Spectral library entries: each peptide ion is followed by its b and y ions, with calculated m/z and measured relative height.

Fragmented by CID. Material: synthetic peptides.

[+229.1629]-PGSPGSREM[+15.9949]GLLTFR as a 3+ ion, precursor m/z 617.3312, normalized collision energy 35
601.295 100 <b10²⁺>
714.379 33 <b12²⁺>
764.903 67 <b13²⁺>
838.437 67 <b14²⁺>

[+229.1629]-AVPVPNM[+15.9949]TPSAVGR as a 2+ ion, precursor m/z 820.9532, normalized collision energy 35
301.207 43 <b1>
331.209 1 <y3>
400.276 89 <b2>
402.246 2 <y4>
497.328 7 <b3>
523.258 8 <y10²⁺>
572.793 1 <y11²⁺>
586.331 12 <y6>
596.397 40 <b4>
621.319 4 <y12²⁺>
670.853 8 <y13²⁺>
687.378 7 <y7>
834.414 1 <y8>
948.457 2 <y9>
954.528 2 <b7>
1045.510 38 <y10>
1055.576 4 <b8>
1144.578 4 <y11>
1152.628 2 <b9>
1241.631 100 <y12>
1310.698 1 <b11>
1340.699 10 <y13>
1409.766 1 <b12>
1466.787 2 <b13>

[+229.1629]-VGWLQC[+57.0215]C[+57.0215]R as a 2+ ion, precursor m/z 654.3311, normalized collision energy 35
329.239 32 <b1>
335.150 4 <y2>
386.260 17 <b2>
461.705 5 <y6²⁺>
490.215 2 <y7²⁺>
495.180 9 <y3>
572.339 50 <b3>
623.239 19 <y4>
685.423 41 <b4>
736.323 27 <y5>
813.482 54 <b5>
922.402 16 <y6>
973.513 15 <b6>
979.424 100 <y7>
1133.543 13 <b7>

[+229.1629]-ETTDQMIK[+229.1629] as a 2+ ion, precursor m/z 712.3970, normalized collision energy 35
359.213 10 <b1>
376.276 41 <y1>
432.247 1 <y5²⁺>
460.260 12 <b2>
482.770 1 <y6²⁺>
489.360 12 <y2>
533.294 12 <y7²⁺>
561.308 10 <b3>
620.400 17 <y3>
676.335 100 <b4>
748.459 46 <y4>
804.394 12 <b5>
863.486 7 <y5>
935.434 5 <b6>
964.534 5 <y6>
1048.518 19 <b7>
1065.581 12 <y7>